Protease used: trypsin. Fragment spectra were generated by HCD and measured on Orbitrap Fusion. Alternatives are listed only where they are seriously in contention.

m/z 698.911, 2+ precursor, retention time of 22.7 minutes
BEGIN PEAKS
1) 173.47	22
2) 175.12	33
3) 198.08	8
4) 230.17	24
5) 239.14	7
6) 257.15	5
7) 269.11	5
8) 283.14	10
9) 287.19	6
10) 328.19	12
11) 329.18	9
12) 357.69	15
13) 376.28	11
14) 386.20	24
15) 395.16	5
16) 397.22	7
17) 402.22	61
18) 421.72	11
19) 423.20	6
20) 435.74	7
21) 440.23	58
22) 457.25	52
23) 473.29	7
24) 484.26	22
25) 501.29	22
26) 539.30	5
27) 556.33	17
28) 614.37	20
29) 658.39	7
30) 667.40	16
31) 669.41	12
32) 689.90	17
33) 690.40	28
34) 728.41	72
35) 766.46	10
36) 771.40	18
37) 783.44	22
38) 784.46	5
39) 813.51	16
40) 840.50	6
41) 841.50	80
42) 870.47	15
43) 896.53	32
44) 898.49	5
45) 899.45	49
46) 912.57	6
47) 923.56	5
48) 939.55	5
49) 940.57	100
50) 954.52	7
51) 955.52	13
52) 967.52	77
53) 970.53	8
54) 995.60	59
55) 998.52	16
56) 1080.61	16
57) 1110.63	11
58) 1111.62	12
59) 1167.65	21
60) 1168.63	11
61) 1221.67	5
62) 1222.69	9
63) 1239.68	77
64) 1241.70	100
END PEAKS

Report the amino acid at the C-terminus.
Residue: arginine (R).

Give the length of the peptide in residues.
11 amino acid residues.

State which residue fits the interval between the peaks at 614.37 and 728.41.
The spacing comes out at 114.04. That corresponds to asparagine (N), residue mass 114.04.

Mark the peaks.
175.12: y1 +R, 457.25: y4 +PGQ, 556.33: y5 +V, 669.41: y6 +I, 783.44: y7 +N, 896.53: y8 +L, 995.60: y9 +V, 1110.63: y10 +D, 287.19: b1 +(tmt)-G, 402.22: b2 +D, 501.29: b3 +V, 614.37: b4 +L, 728.41: b5 +N, 841.50: b6 +I, 940.57: b7 +V, 1222.69: b10 +PGQ, 440.23: y4-NH3, 539.30: y5-NH3, 473.29: a3, 813.51: a6, 912.57: a7, 689.90: prec-H2O^2+, 690.40: prec-NH3^2+, 283.14: internal-PGQ, 328.19: internal-DVL, 230.17: cleaved tag

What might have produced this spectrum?
(tmt)-GDVLNIVPGQR
Reliability: 99%

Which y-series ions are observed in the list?
y1, y4, y5, y6, y7, y8, y9 and y10.

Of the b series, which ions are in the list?
b1, b2, b3, b4, b5, b6, b7 and b10.

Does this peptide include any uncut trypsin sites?
No missed sites.

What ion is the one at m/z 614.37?
m/z 614.37, ion b4, the first 4 residues (GDVL), charge 1+.